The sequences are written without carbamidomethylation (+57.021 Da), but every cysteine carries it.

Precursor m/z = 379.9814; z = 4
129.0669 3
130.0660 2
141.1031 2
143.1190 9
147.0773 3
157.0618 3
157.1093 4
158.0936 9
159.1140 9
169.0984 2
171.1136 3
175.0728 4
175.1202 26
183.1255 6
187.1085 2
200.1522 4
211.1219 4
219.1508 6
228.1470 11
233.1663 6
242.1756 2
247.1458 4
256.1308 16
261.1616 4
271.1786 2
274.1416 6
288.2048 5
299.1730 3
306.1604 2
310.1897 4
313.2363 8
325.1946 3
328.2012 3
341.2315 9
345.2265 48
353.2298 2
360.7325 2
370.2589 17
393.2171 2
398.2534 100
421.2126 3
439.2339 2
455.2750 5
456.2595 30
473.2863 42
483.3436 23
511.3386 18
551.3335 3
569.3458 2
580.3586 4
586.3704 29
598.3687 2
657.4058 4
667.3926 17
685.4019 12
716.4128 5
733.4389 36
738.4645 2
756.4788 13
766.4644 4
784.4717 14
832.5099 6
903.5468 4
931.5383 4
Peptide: RALGISSVFLQGLR
Assignment confidence: very strong
Alternatives: nothing close
Modified residues: none
Monoisotopic mass: 1515.8885 Da
Precursor error: +5.2 ppm
Cleavages seen: 12 of 13
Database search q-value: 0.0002
Protein: Phakinin (BFSP2, Q13515)
Precursor neutral mass: 1515.896 Da
Stretches of unproven order: R1-A2
Ion assignments:
m/z 398.2534: b(4)
m/z 345.2265: y(3)
m/z 473.2863: y(4)
m/z 733.4389: y(6)
m/z 456.2595: y(4)-NH3
m/z 586.3704: y(5)
m/z 175.1202: y(1)
m/z 483.3436: a(5)
m/z 511.3386: b(5)
m/z 370.2589: a(4)
m/z 667.3926: b(7)-H2O
m/z 256.1308: int. SSV-H2O
m/z 784.4717: b(8)
m/z 756.4788: a(8)
m/z 685.4019: b(7)
m/z 228.1470: b(2)
m/z 143.1190: int. LG-CO
m/z 341.2315: b(3)
m/z 158.0936: y(1)-NH3
m/z 159.1140: int. SV-CO
m/z 313.2363: a(3)
m/z 274.1416: int. SSV
m/z 219.1508: int. VF-CO
m/z 832.5099: y(7)
m/z 233.1663: int. FL-CO
m/z 288.2048: y(2)
m/z 455.2750: y(4)-H2O
m/z 716.4128: y(6)-NH3
m/z 931.5383: b(9)
m/z 175.0728: int. SS
m/z 200.1522: a(2)
m/z 903.5468: a(9)
m/z 657.4058: a(7)
m/z 157.1093: y(1)-H2O
m/z 211.1219: b(2)-NH3
m/z 766.4644: b(8)-H2O
m/z 580.3586: b(6)-H2O
m/z 247.1458: int. VF
m/z 261.1616: int. FL
m/z 328.2012: y(3)-NH3
m/z 147.0773: int. SS-CO
m/z 421.2126: int. SSVF
m/z 551.3335: y(10)-H2O^2+
m/z 171.1136: int. LG
m/z 299.1730: int. LQG
m/z 157.0618: int. SS-H2O
m/z 187.1085: int. SV
m/z 569.3458: y(5)-NH3
m/z 271.1786: y(2)-NH3
m/z 598.3687: b(6)
m/z 169.0984: int. SV-H2O

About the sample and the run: The sample material stems from Homo sapiens. Conditions of this sample: material: lens fiber cells; extract: urea-insoluble fraction. Proteins were proteolysed with trypsin. Acquired on Q Exactive with HCD.